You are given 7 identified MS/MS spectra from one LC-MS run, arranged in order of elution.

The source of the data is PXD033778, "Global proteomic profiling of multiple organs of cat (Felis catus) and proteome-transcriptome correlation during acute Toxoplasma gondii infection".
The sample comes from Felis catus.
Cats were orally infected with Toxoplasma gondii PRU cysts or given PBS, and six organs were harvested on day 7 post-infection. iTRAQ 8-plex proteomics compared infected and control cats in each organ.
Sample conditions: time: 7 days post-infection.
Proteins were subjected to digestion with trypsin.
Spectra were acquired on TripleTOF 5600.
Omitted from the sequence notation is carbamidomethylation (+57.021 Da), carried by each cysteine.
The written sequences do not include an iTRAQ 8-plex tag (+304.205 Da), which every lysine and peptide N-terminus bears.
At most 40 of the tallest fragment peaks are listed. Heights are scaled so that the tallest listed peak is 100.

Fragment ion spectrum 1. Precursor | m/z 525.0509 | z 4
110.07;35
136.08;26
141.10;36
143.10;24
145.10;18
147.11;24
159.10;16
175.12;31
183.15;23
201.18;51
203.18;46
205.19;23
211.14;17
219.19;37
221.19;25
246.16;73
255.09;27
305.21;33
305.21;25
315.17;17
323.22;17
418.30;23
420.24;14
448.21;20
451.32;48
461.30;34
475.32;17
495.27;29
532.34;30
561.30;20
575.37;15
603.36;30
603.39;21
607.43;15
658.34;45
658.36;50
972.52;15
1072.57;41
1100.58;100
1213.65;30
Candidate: RHETSGQLLLPLSDAR (prob. 90%)
Bond coverage: 8 of 15 | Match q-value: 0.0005 | Protein: Plectin (PYGM, A0ABI7VTX6)
Fragment assignments:
110.07;35 imm(H)
136.08;26 n/a
141.10;36 n/a
143.10;24 n/a
145.10;18 n/a
147.11;24 n/a
159.10;16 n/a
175.12;31 y1
183.15;23 n/a
201.18;51 n/a
203.18;46 n/a
205.19;23 n/a
211.14;17 n/a
219.19;37 n/a
221.19;25 n/a
246.16;73 y2
255.09;27 n/a
305.21;33 n/a
305.21;25 whole tag
315.17;17 n/a
323.22;17 n/a
418.30;23 n/a
420.24;14 n/a
448.21;20 y4
451.32;48 n/a
461.30;34 n/a
475.32;17 n/a
495.27;29 n/a
532.34;30 n/a
561.30;20 y5
575.37;15 n/a
603.36;30 n/a
603.39;21 n/a
607.43;15 n/a
658.34;45 y6
658.36;50 n/a
972.52;15 b6
1072.57;41 n/a
1100.58;100 b7
1213.65;30 b8

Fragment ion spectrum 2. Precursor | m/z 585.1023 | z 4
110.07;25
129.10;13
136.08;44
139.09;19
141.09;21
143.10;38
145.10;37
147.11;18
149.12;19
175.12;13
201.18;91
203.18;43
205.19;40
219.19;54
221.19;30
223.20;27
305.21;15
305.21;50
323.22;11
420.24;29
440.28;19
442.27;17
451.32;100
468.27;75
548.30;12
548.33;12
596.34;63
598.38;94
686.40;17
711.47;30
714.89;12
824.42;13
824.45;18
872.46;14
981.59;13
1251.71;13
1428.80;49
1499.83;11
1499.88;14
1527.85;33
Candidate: YQLDKDGVVLFK (prob. 99%)
Bond coverage: 9 of 11 | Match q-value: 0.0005 | Protein: Protein disulfide-isomerase (P4HB, A0ABI7YP54)
Fragment assignments:
110.07;25 n/a
129.10;13 n/a
136.08;44 imm(Y)
139.09;19 n/a
141.09;21 n/a
143.10;38 n/a
145.10;37 n/a
147.11;18 n/a
149.12;19 n/a
175.12;13 n/a
201.18;91 n/a
203.18;43 n/a
205.19;40 n/a
219.19;54 n/a
221.19;30 n/a
223.20;27 n/a
305.21;15 n/a
305.21;50 whole tag
323.22;11 n/a
420.24;29 n/a
440.28;19 a1
442.27;17 n/a
451.32;100 y1
468.27;75 b1
548.30;12 n/a
548.33;12 DK internal
596.34;63 b2
598.38;94 y2
686.40;17 b6^2+
711.47;30 y3
714.89;12 n/a
824.42;13 n/a
824.45;18 b4
872.46;14 n/a
981.59;13 n/a
1251.71;13 n/a
1428.80;49 b7
1499.83;11 n/a
1499.88;14 n/a
1527.85;33 b8

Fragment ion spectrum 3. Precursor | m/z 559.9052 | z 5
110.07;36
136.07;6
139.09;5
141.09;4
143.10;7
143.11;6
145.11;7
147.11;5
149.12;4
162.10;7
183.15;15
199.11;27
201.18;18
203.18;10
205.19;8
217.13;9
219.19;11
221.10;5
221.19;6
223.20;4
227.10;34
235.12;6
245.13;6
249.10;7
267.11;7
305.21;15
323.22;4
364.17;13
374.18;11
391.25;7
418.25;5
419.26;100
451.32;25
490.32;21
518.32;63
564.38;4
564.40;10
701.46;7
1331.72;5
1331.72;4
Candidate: NVPLPEFPEHPFQEEHLK (prob. 90%)
Bond coverage: 6 of 17 | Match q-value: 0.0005 | Protein: Insulin degrading enzyme (IDE, A0ABI7XGX2)
Fragment assignments:
110.07;36 imm(H)
136.07;6 n/a
139.09;5 n/a
141.09;4 n/a
143.10;7 n/a
143.11;6 n/a
145.11;7 n/a
147.11;5 n/a
149.12;4 n/a
162.10;7 n/a
183.15;15 n/a
199.11;27 PE-CO internal
201.18;18 n/a
203.18;10 n/a
205.19;8 n/a
217.13;9 FP-CO internal
219.19;11 n/a
221.10;5 n/a
221.19;6 n/a
223.20;4 n/a
227.10;34 PE internal
235.12;6 HP internal
245.13;6 FP internal
249.10;7 EH-H2O internal
267.11;7 EH internal
305.21;15 whole tag
323.22;4 n/a
364.17;13 n/a
374.18;11 n/a
391.25;7 a1
418.25;5 n/a
419.26;100 b1
451.32;25 y1
490.32;21 a2
518.32;63 b2
564.38;4 n/a
564.40;10 y2
701.46;7 y3
1331.72;5 n/a
1331.72;4 y8

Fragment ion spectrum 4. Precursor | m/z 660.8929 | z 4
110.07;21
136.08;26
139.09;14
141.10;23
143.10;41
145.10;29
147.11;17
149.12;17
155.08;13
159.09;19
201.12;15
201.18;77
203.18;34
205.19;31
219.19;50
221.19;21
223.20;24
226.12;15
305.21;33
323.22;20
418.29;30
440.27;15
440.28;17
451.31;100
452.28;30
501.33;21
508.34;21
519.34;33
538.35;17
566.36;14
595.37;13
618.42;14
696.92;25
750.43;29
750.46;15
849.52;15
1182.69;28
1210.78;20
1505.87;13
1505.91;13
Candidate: TKTENPLILIDEVDK (prob. 90%)
Bond coverage: 5 of 14 | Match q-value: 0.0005 | Protein: Lon protease homolog, mitochondrial (LONP1, A0ABI7ZML1)
Fragment assignments:
110.07;21 n/a
136.08;26 n/a
139.09;14 n/a
141.10;23 n/a
143.10;41 n/a
145.10;29 n/a
147.11;17 n/a
149.12;17 n/a
155.08;13 n/a
159.09;19 n/a
201.12;15 n/a
201.18;77 n/a
203.18;34 n/a
205.19;31 n/a
219.19;50 n/a
221.19;21 n/a
223.20;24 n/a
226.12;15 n/a
305.21;33 n/a
323.22;20 n/a
418.29;30 n/a
440.27;15 n/a
440.28;17 n/a
451.31;100 y1
452.28;30 n/a
501.33;21 n/a
508.34;21 n/a
519.34;33 n/a
538.35;17 n/a
566.36;14 y2
595.37;13 n/a
618.42;14 n/a
696.92;25 b7^2+
750.43;29 n/a
750.46;15 n/a
849.52;15 n/a
1182.69;28 b5
1210.78;20 n/a
1505.87;13 n/a
1505.91;13 b8

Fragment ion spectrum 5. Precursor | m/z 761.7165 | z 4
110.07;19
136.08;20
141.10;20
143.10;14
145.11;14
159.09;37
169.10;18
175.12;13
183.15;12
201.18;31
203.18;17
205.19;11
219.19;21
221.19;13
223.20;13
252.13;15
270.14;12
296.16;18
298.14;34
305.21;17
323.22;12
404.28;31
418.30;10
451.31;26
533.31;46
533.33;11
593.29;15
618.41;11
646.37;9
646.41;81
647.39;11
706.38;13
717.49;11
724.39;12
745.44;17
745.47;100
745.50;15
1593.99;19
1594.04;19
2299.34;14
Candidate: VELVPPTPAEIPTAIQSLKK (prob. 90%)
Bond coverage: 6 of 19 | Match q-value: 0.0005 | Protein: ATP synthase subunit g, mitochondrial (ATP5MG, A0ABI8A946)
Fragment assignments:
110.07;19 n/a
136.08;20 n/a
141.10;20 n/a
143.10;14 n/a
145.11;14 n/a
159.09;37 n/a
169.10;18 n/a
175.12;13 n/a
183.15;12 n/a
201.18;31 n/a
203.18;17 n/a
205.19;11 n/a
219.19;21 n/a
221.19;13 n/a
223.20;13 n/a
252.13;15 TPA-H2O internal
270.14;12 TPA internal
296.16;18 PPT internal
298.14;34 n/a
305.21;17 whole tag
323.22;12 n/a
404.28;31 b1
418.30;10 n/a
451.31;26 y1
533.31;46 b2
533.33;11 n/a
593.29;15 PPTPAE internal
618.41;11 a3
646.37;9 n/a
646.41;81 b3
647.39;11 n/a
706.38;13 n/a
717.49;11 n/a
724.39;12 n/a
745.44;17 n/a
745.47;100 b4
745.50;15 n/a
1593.99;19 n/a
1594.04;19 y9
2299.34;14 y16

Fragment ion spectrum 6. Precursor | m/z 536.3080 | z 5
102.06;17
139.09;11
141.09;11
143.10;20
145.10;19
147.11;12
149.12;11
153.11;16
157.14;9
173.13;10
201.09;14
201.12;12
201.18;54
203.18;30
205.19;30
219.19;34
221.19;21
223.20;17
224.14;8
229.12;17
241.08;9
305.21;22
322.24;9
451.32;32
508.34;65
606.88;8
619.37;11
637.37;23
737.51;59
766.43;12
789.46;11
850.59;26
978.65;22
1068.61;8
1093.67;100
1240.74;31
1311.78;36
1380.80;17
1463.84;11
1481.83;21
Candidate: KLQDFASTVEALEEGK (prob. 99%)
Bond coverage: 10 of 15 | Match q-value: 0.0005 | Protein: Myosin heavy chain 11 (MYH11, A0ABI7XLU1)
Fragment assignments:
102.06;17 n/a
139.09;11 n/a
141.09;11 n/a
143.10;20 n/a
145.10;19 n/a
147.11;12 n/a
149.12;11 n/a
153.11;16 n/a
157.14;9 n/a
173.13;10 n/a
201.09;14 n/a
201.12;12 TV internal
201.18;54 n/a
203.18;30 n/a
205.19;30 n/a
219.19;34 n/a
221.19;21 n/a
223.20;17 n/a
224.14;8 n/a
229.12;17 n/a
241.08;9 n/a
305.21;22 whole tag
322.24;9 n/a
451.32;32 y1
508.34;65 y2
606.88;8 n/a
619.37;11 y3-H2O
637.37;23 y3
737.51;59 b1
766.43;12 y4
789.46;11 n/a
850.59;26 b2
978.65;22 b3
1068.61;8 n/a
1093.67;100 b4
1240.74;31 b5
1311.78;36 b6
1380.80;17 b7-H2O
1463.84;11 n/a
1481.83;21 b8-H2O

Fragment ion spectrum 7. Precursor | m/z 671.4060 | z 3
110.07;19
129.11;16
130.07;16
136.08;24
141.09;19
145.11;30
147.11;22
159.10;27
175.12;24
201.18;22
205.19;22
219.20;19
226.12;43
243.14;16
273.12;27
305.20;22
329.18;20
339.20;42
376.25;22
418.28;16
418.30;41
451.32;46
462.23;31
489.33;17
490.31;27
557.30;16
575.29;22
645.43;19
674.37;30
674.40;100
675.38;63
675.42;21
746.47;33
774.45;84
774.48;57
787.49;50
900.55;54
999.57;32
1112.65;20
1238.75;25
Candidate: IAEGVPQLLIVLTADR (prob. 90%)
Bond coverage: 8 of 15 | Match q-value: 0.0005 | Protein: Collagen type VI alpha 3 chain (COL6A3, A0ABI7X184)
Fragment assignments:
110.07;19 n/a
129.11;16 n/a
130.07;16 n/a
136.08;24 n/a
141.09;19 n/a
145.11;30 n/a
147.11;22 n/a
159.10;27 n/a
175.12;24 n/a
201.18;22 n/a
205.19;22 n/a
219.20;19 n/a
226.12;43 n/a
243.14;16 n/a
273.12;27 y2-NH3
305.20;22 n/a
329.18;20 y6-NH3^2+
339.20;42 PQL internal
376.25;22 n/a
418.28;16 n/a
418.30;41 b1
451.32;46 n/a
462.23;31 y4
489.33;17 b2
490.31;27 n/a
557.30;16 y5-H2O
575.29;22 n/a
645.43;19 n/a
674.37;30 y6
674.40;100 n/a
675.38;63 b4
675.42;21 n/a
746.47;33 n/a
774.45;84 b5
774.48;57 n/a
787.49;50 n/a
900.55;54 y8
999.57;32 b7
1112.65;20 b8
1238.75;25 y11